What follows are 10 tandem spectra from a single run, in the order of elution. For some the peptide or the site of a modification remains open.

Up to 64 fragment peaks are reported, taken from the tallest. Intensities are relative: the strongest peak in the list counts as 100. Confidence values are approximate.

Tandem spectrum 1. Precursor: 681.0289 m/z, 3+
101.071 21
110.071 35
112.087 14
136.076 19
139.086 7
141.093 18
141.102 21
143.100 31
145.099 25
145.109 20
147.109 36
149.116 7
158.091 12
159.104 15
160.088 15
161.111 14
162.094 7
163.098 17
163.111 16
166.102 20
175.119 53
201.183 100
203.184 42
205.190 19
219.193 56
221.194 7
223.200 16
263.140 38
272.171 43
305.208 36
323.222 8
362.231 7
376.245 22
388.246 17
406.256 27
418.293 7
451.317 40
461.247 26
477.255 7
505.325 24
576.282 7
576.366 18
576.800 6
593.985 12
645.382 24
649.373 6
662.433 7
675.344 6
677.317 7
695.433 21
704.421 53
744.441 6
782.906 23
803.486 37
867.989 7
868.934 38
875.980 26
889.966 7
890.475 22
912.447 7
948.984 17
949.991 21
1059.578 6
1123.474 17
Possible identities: {"(itraq8)-TVAQIVANTC(cam)TDGASAR at M+2": "85%"}
Protein: Phosphofructokinase domain-containing protein (PCOR1329_LOCUS67973, A0ABN9WJI2); Order not fixed by the main ion series: I5-V6, A7-C10, G13-A16
Ion assignments: immonium Q = 101.071; immonium R-NH3 = 112.087; y1-NH3 = 158.091; y1 = 175.119; b1 = 406.256; y5 = 461.247; b2 = 505.325; y6 = 576.282; b3 = 576.366; y7 = 677.317; b4 = 704.421; y11 = 1123.474

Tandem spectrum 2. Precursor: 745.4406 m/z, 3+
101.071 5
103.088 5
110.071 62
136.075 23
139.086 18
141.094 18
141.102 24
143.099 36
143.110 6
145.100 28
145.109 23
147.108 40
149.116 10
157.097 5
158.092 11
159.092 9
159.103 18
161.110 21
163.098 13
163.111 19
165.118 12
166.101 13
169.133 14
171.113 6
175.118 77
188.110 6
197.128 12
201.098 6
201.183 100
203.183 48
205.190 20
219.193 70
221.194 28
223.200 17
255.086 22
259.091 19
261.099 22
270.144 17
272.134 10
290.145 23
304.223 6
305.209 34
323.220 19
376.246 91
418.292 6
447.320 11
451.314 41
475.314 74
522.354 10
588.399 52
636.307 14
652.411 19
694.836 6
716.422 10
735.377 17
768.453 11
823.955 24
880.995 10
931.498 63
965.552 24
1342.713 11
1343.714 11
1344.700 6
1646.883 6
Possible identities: {"(itraq8)-AVLPEGK(itraq8)PVVAFQN(deam)R": "95%"}
Mass error: -2.0 ppm; Order not fixed by the main ion series: P4-K7, P8-V9, A11-Q13
Ion assignments: immonium Q = 101.071; y1-NH3 = 158.092; y1 = 175.118; y2-H2O = 272.134; y2 = 290.145; cleaved tag = 305.209; b1 = 376.246; a2 = 447.320; b2 = 475.314; b3 = 588.399; y5 = 636.307; b7++ = 652.411; internal-PEGK(itraq8) = 716.422; y6 = 735.377; y12++ = 823.955; y8 = 931.498

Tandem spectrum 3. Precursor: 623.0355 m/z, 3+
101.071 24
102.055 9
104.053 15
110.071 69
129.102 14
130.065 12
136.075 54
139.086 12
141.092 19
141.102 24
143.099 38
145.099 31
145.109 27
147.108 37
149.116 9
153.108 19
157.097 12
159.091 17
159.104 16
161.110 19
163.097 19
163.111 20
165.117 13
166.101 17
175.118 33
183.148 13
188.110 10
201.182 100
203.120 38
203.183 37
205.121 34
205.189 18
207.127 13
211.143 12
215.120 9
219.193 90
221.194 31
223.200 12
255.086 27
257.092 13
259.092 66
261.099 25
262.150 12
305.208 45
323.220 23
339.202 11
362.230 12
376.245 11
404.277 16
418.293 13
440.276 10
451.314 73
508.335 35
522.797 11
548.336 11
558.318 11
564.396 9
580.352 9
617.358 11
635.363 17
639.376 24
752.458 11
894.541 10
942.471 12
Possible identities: {"K(itraq8)DSPLQAALMGK(itraq8)": "85%", "(itraq8)-KDSPLQAALMGK(itraq8)": "5%"}
Localization is not certain.
Mass error: -0.6 ppm; Protein: Isoleucyl-tRNA synthetase (PCOR1329_LOCUS26076, A0ABN9S303); Order not fixed by the main ion series: K1-D2, P4-Q6
Ion assignments (top candidate): immonium Q = 101.071; immonium M = 104.053; cleaved tag = 305.208; y1 = 451.314; y2 = 508.335; b7++ = 522.797; b2 = 548.336; b8++ = 558.318; parent-NH3+++ = 617.358; b3 = 635.363; y3 = 639.376; y4 = 752.458; y6 = 894.541

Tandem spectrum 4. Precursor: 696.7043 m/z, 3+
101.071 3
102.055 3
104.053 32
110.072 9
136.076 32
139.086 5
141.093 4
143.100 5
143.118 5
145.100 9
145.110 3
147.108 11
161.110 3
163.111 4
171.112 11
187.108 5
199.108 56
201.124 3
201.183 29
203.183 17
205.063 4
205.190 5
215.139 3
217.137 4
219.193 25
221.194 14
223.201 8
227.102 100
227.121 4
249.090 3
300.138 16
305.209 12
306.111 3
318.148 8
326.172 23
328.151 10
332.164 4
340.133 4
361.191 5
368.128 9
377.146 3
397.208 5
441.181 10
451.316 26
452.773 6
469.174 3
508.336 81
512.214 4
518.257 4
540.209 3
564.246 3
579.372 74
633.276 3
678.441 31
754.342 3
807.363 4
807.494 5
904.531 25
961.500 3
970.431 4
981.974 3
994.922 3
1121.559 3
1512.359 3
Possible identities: {"VSMLATM(ox)GYITPEVAGK(itraq8)": "98%"}
Mass error: -1.9 ppm; Order not fixed by the main ion series: V1-S2, L4-G8, I10-T11
Ion assignments: immonium E = 102.055; immonium M = 104.053; immonium Y = 136.076; internal-VA-CO = 143.118; internal-VA = 171.112; b2 = 187.108; internal-TP = 199.108; internal-M(ox)G = 205.063; internal-IT = 215.139; internal-PE = 227.102; internal-TM(ox) = 249.090; b3-H2O = 300.138; cleaved tag = 305.209; internal-TM(ox)G = 306.111; b3 = 318.148; internal-PEV = 326.172; internal-TPE = 328.151; internal-SML = 332.164; internal-M(ox)GY = 368.128; internal-ATM(ox)G = 377.146; internal-PEVA = 397.208; y1 = 451.316; y6++ = 452.773; internal-TM(ox)GY = 469.174; y2 = 508.336; y3 = 579.372; y4 = 678.441; b8 = 807.363; y5 = 807.494; y6 = 904.531; b9 = 970.431

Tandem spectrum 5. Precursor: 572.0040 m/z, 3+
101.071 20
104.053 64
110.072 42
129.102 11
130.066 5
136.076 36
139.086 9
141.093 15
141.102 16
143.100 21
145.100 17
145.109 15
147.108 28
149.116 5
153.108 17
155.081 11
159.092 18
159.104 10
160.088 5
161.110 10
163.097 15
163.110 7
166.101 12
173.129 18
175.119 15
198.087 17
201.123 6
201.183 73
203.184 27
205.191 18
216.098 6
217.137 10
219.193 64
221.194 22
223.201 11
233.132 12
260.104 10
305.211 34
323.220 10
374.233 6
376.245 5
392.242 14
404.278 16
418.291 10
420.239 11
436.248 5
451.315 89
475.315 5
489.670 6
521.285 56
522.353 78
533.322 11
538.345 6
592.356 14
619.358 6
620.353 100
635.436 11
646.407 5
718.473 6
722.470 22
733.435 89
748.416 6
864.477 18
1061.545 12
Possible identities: {"(itraq8)-LGDGTEISLAK(itraq8) at M+2": "90%"}
Order not fixed by the main ion series: D3-G4, E6-I7
Ion assignments: cleaved tag = 305.211; b1 = 418.291; y1 = 451.315; b2 = 475.315; y2 = 522.353; y7++ = 533.322; y9++ = 619.358; y3 = 635.436; y4 = 722.470; b5 = 748.416

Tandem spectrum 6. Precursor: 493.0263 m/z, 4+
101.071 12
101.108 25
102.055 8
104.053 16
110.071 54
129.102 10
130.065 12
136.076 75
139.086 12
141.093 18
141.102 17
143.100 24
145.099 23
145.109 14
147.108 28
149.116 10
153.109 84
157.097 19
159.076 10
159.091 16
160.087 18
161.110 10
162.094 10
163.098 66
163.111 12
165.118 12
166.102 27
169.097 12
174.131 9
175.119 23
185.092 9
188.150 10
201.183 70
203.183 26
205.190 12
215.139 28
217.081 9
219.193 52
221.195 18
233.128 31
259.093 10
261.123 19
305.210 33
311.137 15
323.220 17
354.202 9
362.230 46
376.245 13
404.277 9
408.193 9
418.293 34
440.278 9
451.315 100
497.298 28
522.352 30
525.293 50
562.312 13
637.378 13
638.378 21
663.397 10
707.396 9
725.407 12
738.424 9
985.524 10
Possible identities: {"(itraq8)-GYISPYFVTN(deam)AK(itraq8)": "90%"}
Mass error: -2.9 ppm; Order not fixed by the main ion series: P5-Y6, F7-V8
Ion assignments: immonium Y = 136.076; cleaved tag = 305.210; b1 = 362.230; y1 = 451.315; a2 = 497.298; y2 = 522.352; b2 = 525.293; y3 = 637.378; b3 = 638.378; b4-H2O = 707.396; b4 = 725.407; y4 = 738.424; b6 = 985.524

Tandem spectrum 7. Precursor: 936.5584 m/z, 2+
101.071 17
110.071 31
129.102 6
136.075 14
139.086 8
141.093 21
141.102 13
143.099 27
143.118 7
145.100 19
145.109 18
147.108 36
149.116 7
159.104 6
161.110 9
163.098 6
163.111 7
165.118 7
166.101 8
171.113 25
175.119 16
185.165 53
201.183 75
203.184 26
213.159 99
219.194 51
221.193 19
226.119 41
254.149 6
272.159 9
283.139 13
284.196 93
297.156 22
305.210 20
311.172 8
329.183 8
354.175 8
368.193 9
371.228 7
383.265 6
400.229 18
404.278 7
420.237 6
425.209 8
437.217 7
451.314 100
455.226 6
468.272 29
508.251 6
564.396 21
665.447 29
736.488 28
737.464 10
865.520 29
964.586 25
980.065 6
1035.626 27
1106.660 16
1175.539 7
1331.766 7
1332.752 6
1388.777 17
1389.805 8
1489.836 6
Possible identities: {"IVAVTGPQAAVEATLK(itraq8)": "99%"}
Mass error: -0.7 ppm; Protein: Alanine--tRNA ligase (PCOR1329_LOCUS26152, A0ABN9S382); Order not fixed by the main ion series: I1-V2, P7-Q8
Ion assignments: immonium Q = 101.071; internal-VA-CO = 143.118; internal-VA = 171.113; a2 = 185.165; b2 = 213.159; internal-PQ = 226.119; internal-AVT-H2O = 254.149; internal-AVT = 272.159; internal-GPQ = 283.139; b3 = 284.196; cleaved tag = 305.210; internal-GPQA = 354.175; internal-VAVT = 371.228; b4 = 383.265; y1 = 451.314; y2 = 564.396; y3 = 665.447; y4 = 736.488; y5 = 865.520; y6 = 964.586; y7 = 1035.626; y8 = 1106.660; y10 = 1331.766; y11 = 1388.777; y12 = 1489.836

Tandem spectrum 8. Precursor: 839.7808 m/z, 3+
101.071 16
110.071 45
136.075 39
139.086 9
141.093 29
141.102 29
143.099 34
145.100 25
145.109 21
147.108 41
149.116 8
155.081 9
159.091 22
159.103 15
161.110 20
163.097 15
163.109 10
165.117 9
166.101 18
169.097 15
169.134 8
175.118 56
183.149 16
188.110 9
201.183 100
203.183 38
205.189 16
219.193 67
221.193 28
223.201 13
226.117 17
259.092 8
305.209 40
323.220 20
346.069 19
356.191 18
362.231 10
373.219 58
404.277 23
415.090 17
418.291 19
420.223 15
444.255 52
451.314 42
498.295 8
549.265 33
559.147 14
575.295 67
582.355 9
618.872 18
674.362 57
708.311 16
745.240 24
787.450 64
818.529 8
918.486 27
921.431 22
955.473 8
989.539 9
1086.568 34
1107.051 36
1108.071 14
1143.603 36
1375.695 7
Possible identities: {"(itraq8)-FIGTRPDPQGPQMLVMAPTR at M+1": "70%", "(itraq8)-FIGTRPDPQ(deam)GPQMLVMAPTR": "20%"}
A deamidated peptide is hard to tell from a heavier isotope of the unmodified one.
Protein: RNA helicase (PCOR1329_LOCUS80488, A0ABN9Y080)
Ion assignments (top candidate): immonium Q = 101.071; y1 = 175.118; cleaved tag = 305.209; y3-NH3 = 356.191; y3 = 373.219; y4 = 444.255; y5 = 575.295; y6 = 674.362; y7 = 787.450; y8 = 918.486; y10 = 1143.603

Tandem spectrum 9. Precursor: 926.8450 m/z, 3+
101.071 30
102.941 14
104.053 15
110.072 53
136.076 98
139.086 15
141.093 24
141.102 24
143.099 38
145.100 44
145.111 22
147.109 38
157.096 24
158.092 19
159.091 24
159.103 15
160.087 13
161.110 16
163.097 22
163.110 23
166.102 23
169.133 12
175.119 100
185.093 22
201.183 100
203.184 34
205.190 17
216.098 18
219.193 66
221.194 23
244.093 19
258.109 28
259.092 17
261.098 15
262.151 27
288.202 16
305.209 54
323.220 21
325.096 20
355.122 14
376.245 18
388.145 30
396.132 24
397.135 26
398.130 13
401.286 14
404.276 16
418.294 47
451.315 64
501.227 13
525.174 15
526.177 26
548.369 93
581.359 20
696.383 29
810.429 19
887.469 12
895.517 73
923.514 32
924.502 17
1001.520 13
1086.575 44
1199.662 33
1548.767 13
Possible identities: {"(itraq8)-LYN(deam)NLYIGSQDALIPSYPK(itraq8)": "95%"}
Mass error: +1.1 ppm; Order not fixed by the main ion series: G8-I14, P15-Y17
Ion assignments: immonium Q = 101.071; immonium Y = 136.076; cleaved tag = 305.209; internal-GSQD = 388.145; b1 = 418.294; y1 = 451.315; y2 = 548.369; b2 = 581.359; b3 = 696.383; b4 = 810.429; y5 = 895.517; b5 = 923.514; b6 = 1086.575; b7 = 1199.662

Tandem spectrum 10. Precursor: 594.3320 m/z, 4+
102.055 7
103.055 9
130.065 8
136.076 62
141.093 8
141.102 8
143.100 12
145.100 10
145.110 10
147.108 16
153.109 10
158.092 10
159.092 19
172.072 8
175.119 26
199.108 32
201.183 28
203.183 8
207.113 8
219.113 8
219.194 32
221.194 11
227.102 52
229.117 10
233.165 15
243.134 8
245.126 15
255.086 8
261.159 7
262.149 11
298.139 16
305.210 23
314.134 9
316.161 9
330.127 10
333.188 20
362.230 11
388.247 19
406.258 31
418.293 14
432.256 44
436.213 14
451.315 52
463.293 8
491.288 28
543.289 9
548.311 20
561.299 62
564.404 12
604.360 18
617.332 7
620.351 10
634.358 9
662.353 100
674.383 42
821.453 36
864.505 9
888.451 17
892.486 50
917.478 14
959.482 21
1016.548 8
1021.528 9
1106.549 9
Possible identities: {"(itraq8)-TPTPSEVLAYFN(deam)GQLK(itraq8)": "60%"}
Ion assignments: immonium E = 102.055; immonium Y = 136.076; cleaved tag = 305.210; b1 = 406.258; y1 = 451.315; y2 = 564.404; b3 = 604.360; y5 = 864.505; b6 = 917.478; b7 = 1016.548

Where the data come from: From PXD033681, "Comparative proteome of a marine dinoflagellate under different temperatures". Taxonomy: Prorocentrum donghaiense. Trizol protein extraction, reduction/alkylation, trypsin digestion, C18 desalting, iTRAQ 8-plex labelling, high-pH reversed-phase fractionation, nano-LC-MS/MS on a Q Exactive. Recorded for this sample: material: cells; medium: K medium in filtered seawater (30 psu); itraq mix: 19, 22, 25 and 28 °C, two biological replicates each. Proteins were subjected to digestion with trypsin. Note that the data were acquired on Q Exactive with HCD fragmentation.